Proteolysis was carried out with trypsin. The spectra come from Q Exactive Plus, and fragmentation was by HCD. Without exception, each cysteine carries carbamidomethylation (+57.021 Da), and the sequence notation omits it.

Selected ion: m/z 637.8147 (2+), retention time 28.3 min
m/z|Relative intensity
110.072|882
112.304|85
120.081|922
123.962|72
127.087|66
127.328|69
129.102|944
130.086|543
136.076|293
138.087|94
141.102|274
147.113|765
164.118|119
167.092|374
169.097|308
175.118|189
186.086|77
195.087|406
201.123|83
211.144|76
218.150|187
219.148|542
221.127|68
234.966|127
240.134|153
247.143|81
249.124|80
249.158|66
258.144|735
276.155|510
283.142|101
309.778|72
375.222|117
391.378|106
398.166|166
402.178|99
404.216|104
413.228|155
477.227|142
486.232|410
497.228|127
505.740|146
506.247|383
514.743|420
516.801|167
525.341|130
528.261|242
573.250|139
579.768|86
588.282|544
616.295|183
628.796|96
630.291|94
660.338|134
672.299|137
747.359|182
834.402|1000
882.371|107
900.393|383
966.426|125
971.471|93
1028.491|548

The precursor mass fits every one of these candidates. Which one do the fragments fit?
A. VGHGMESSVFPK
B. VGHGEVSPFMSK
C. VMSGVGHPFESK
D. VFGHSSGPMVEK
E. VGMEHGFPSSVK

VFGHSSGPMVEK, labeled D. Matches (b and y ions) = 2 for A, 2 for B, 2 for C, 15 for D and 2 for E.

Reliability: near certain
Peak annotations: {"immonium H": 110.072, "immonium F": 120.081, "y1-H2O": 129.102, "y1-NH3": 130.086, "y1": 147.113, "internal GH-CO": 167.092, "internal GH": 195.087, "a2": 219.148, "b2": 247.143, "y2-H2O": 258.144, "y2": 276.155, "y3": 375.222, "y9-H2O²⁺": 477.227, "y9²⁺": 486.232, "y10-H2O²⁺": 505.740, "y10²⁺": 514.743, "b5": 528.261, "y11-NH3²⁺": 579.768, "y11²⁺": 588.282, "p-H2O²⁺": 628.796, "y6": 660.338, "b7": 672.299, "y7": 747.359, "y8": 834.402, "b9": 900.393, "y9": 971.471, "y10": 1028.491}